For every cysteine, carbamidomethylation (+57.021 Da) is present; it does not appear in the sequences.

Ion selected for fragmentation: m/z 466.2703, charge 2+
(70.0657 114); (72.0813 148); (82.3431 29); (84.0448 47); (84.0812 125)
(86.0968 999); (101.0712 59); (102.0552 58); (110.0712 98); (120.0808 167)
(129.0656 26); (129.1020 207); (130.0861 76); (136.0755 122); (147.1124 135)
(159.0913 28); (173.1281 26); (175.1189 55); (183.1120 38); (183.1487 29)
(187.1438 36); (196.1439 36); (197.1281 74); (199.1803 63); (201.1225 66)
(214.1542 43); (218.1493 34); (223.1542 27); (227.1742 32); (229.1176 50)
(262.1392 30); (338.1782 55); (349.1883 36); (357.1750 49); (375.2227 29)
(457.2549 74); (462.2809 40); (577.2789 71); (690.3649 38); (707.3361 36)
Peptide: IDQIIMAK [90%]
Mods: none
Chemical formula: C41H74N10O12S
Error: +5.6 ppm
Intensity explained: 56%
Bond coverage: 5 of 7
Source protein: T-complex protein 1 subunit theta (100116313, A0A7M7J578)
Protein positions: 527-534
Species: Nasonia vitripennis
Precursor neutral mass: 930.526 Da
Marked peaks:
| m/z | ion |
|---|---|
| 84.0448 | imm Q-NH3 |
| 84.0812 | imm K-NH3 |
| 86.0968 | imm L/I |
| 101.0712 | imm Q |
| 129.1020 | y1-H2O+ |
| 130.0861 | y1-NH3+ |
| 147.1124 | y1+ |
| 199.1803 | int. II-CO |
| 201.1225 | a2+ |
| 218.1493 | y2+ |
| 227.1742 | int. II |
| 229.1176 | b2+ |
| 349.1883 | y3+ |
| 357.1750 | b3+ |

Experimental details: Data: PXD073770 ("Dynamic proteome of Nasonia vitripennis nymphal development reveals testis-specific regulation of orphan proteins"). organism=Nasonia vitripennis. Digested with trypsin. Acquisition instrument: Q Exactive HF.